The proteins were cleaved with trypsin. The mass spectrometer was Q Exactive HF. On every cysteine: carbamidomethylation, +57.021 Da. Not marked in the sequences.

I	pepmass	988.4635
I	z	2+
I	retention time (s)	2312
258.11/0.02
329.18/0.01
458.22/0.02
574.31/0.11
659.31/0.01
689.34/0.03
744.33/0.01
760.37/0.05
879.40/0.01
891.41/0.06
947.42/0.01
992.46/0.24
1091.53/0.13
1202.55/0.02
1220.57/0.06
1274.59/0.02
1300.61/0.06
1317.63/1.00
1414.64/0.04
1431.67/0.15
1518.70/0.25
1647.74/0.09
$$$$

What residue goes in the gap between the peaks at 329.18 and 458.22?
With a residue mass of 129.04, glutamate (E) matches the gap of 129.04.

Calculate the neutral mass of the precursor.
Computed: 1974.912 Da. Method: (m/z − 1.00728) × 2.

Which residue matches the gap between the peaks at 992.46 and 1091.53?
Between the peaks lies a gap of 99.07, matching valine (V), for which the residue mass is 99.07.

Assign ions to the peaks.
574.31 is y4, 689.34 is y5 +D, 760.37 is y6 +A, 891.41 is y7 +M, 992.46 is y8 +T, 1091.53 is y9 +V, 1220.57 is y10 +E, 1317.63 is y11 +P, 1431.67 is y12 +N, 1518.70 is y13 +S, 1647.74 is y14 +E, 329.18 is b3 +SLQ, 458.22 is b4 +E, 1300.61 is y11-17, 1414.64 is y12-17, 879.40 is y15-18(2+), 258.11 is int(QE)

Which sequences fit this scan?
SLQESNPEVTMADWVNR, 99%

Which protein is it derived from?
Uncharacterized protein (PPAR00522_LOCUS3456, A0A7S0UNC4, Polytomella parva), residues 93 to 109.

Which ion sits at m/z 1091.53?
The peak at m/z 1091.53 is assigned to y9, which represents the last 9 residues (VTMADWVNR), charge 1+.

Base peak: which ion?
At m/z 1317.63: y11, corresponding to the last 11 residues (PEVTMADWVNR), charge 1+.

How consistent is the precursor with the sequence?
The calculated m/z comes out at 988.4625, for an error of +1.0 ppm.